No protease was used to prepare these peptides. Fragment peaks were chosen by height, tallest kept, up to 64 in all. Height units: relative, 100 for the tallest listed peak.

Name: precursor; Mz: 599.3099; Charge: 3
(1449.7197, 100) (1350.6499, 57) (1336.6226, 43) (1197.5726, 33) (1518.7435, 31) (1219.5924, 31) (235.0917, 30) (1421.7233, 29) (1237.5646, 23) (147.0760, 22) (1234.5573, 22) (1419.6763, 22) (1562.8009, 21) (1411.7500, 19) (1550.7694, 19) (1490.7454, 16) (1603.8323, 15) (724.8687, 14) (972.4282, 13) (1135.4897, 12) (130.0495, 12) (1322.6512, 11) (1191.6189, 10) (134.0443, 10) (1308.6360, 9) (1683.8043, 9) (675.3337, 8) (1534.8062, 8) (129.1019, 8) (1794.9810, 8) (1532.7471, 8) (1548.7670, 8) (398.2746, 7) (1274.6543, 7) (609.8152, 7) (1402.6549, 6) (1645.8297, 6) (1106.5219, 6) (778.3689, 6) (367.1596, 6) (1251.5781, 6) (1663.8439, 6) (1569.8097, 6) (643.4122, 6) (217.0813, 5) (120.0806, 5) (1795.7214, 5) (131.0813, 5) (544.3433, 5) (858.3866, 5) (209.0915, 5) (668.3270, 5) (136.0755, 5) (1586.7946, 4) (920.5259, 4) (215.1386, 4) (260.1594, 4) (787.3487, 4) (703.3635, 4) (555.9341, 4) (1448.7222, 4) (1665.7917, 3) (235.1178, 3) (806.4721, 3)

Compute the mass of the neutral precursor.
The m/z less the proton mass (1.00728), all multiplied by 3, is 1794.908 Da.

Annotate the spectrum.
147.0760 y(1); 260.1594 y(2); 544.3433 y(5); 643.4122 y(6); 806.4721 y(7); 1411.7500 y(12); 1569.8097 y(14); 130.0495 y(1)-NH3; 209.0915 b(2)-H2O; 367.1596 b(4)-H2O; 787.3487 b(7)-H2O; 858.3866 b(8)-H2O; 972.4282 b(9)-H2O; 1135.4897 b(10)-H2O; 1234.5573 b(11)-H2O; 1419.6763 b(13)-H2O; 1518.7435 b(14)-H2O; 398.2746 int KGVI; 136.0755 imm. Y

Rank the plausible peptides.
EPGTPHWANYVKGVIQ (confidence 99%)